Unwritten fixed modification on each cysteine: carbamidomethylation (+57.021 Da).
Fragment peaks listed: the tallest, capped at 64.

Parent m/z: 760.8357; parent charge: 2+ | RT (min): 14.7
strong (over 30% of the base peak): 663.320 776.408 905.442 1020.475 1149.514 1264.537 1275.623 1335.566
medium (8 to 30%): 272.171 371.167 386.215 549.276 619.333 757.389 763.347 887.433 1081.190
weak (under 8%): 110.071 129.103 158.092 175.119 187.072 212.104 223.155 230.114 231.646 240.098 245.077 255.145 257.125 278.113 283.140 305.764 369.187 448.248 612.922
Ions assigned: y1 = 175.119, y2 = 272.171, y3 = 386.215, y4 = 549.276, y5 = 663.320, y6 = 776.408, y7 = 905.442, y8 = 1020.475, y9 = 1149.514, y10 = 1264.537, y11 = 1335.566, b3 = 257.125, y2-NH3 = 255.145, y3-NH3 = 369.187, y7-H2O = 887.433, b3-NH3 = 240.098, a2 = 158.092, internal-AD = 187.072, internal-NP = 212.104, internal-DE = 245.077, internal-NY = 278.113
First choice: ANADEDELNYNPR, almost certain
Mods: none; Monoisotopic mass: 1519.6539 Da; Precursor mass error: +1.9 ppm; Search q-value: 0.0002; Measured neutral mass: 1519.657 Da; Residues the ladder does not order: A1-N2

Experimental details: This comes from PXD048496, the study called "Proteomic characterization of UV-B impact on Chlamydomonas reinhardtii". The sample was prepared from Chlamydomonas reinhardtii. The proteins underwent trypsin digestion. Which instrument? Q Exactive HF.